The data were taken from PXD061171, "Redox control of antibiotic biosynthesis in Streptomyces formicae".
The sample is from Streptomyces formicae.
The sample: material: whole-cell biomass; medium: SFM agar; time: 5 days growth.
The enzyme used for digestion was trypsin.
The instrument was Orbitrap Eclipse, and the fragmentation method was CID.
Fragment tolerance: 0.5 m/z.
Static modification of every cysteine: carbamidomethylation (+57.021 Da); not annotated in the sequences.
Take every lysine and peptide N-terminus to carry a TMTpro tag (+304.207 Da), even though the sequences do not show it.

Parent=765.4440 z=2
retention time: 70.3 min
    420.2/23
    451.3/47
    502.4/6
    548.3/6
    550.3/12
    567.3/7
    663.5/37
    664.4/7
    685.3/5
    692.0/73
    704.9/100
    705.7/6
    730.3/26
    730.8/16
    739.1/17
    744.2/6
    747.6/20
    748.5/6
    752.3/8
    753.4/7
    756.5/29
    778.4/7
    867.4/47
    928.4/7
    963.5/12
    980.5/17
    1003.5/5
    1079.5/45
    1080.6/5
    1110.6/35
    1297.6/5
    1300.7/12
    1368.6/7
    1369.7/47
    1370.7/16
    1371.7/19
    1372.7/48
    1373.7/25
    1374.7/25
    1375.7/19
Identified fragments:
- y1+ +K, 451.3
- y2+ +V, 550.3
- y3+ +L, 663.5
- y4+ +D, 778.4
- y7+ +GGA, 963.5
- y8+ +F, 1110.6
- b1+ +D, 420.2
- b2+ +F, 567.3
- b5+ +GGA, 752.3
- b6+ +D, 867.4
- b7+ +L, 980.5
- b8+ +V, 1079.5
- precursor-H2O++, 756.5
- y3+ iso1, 664.4
- b8+ iso1, 1080.6
Shortlist:
1) DFGGADLVK: 0.99
Modified residues: only the fixed ones | Elemental formula: C57[13C]14H114N12[15N]4O20 | Precursor error: -0.8 ppm | Protein: Putative secreted protein (KY5_2393, A0A291Q6R1) | Protein positions: 376-384 | Organism: Streptomyces formicae | Neutral mass: 1528.873 Da | Order not fixed by the main ion series: G3-A5